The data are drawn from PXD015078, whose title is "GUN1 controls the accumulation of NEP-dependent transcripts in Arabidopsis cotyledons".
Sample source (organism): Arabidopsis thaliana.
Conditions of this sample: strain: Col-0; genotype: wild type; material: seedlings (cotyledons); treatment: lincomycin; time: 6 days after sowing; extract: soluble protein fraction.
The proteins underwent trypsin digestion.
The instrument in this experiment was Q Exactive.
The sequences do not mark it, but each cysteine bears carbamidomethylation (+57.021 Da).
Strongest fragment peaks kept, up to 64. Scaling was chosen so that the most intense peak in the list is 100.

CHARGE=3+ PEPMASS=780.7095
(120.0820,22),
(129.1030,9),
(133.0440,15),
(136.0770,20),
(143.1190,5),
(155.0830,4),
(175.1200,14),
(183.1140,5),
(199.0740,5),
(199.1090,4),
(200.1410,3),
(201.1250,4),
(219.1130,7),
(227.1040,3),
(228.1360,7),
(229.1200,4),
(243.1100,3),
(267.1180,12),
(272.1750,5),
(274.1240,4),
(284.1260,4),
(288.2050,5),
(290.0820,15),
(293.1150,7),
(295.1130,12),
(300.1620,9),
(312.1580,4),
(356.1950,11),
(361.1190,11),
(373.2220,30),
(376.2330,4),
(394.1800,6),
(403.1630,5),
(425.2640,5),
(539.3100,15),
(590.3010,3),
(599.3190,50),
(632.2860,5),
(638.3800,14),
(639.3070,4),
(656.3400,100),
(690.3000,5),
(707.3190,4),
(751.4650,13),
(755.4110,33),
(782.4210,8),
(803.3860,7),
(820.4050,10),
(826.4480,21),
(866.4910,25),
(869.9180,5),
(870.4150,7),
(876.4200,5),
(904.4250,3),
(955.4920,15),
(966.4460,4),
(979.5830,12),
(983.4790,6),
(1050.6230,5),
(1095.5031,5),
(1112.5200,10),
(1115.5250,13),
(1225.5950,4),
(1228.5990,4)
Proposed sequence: YMVANQLYELCEAVGPEPTR
Estimated probability: 0.99
Modified residues: only the fixed ones
Chemical formula: C102H158N26O33S2
Explained intensity: 69%
Precursor neutral mass: 2339.107 Da
Order not fixed by the main ion series: Y1-M2, A4-Q6, P16-E17, P18-T19
Ion assignments:
(120.0820,22) = n/a,
(129.1030,9) = n/a,
(133.0440,15) = immonium C(cam),
(136.0770,20) = immonium Y,
(143.1190,5) = n/a,
(155.0830,4) = internal-GP,
(175.1200,14) = y1,
(183.1140,5) = n/a,
(199.0740,5) = n/a,
(199.1090,4) = internal-PT,
(200.1410,3) = n/a,
(201.1250,4) = n/a,
(219.1130,7) = n/a,
(227.1040,3) = internal-PE,
(228.1360,7) = internal-AVG,
(229.1200,4) = n/a,
(243.1100,3) = internal-NQ,
(267.1180,12) = a2,
(272.1750,5) = n/a,
(274.1240,4) = internal-LC,
(284.1260,4) = internal-GPE,
(288.2050,5) = n/a,
(290.0820,15) = internal-CE,
(293.1150,7) = internal-YE,
(295.1130,12) = b2,
(300.1620,9) = y5(2+),
(312.1580,4) = n/a,
(356.1950,11) = y3-NH3,
(361.1190,11) = internal-CEA,
(373.2220,30) = y3,
(376.2330,4) = n/a,
(394.1800,6) = b3,
(403.1630,5) = n/a,
(425.2640,5) = n/a,
(539.3100,15) = n/a,
(590.3010,3) = n/a,
(599.3190,50) = y5,
(632.2860,5) = n/a,
(638.3800,14) = n/a,
(639.3070,4) = y6-NH3,
(656.3400,100) = y6,
(690.3000,5) = b6-NH3,
(707.3190,4) = b6,
(751.4650,13) = n/a,
(755.4110,33) = y7,
(782.4210,8) = n/a,
(803.3860,7) = b7-NH3,
(820.4050,10) = b7,
(826.4480,21) = y8,
(866.4910,25) = n/a,
(869.9180,5) = n/a,
(870.4150,7) = n/a,
(876.4200,5) = n/a,
(904.4250,3) = n/a,
(955.4920,15) = y9,
(966.4460,4) = b8-NH3,
(979.5830,12) = n/a,
(983.4790,6) = b8,
(1050.6230,5) = n/a,
(1095.5031,5) = b9-NH3,
(1112.5200,10) = b9,
(1115.5250,13) = y10,
(1225.5950,4) = b10,
(1228.5990,4) = y11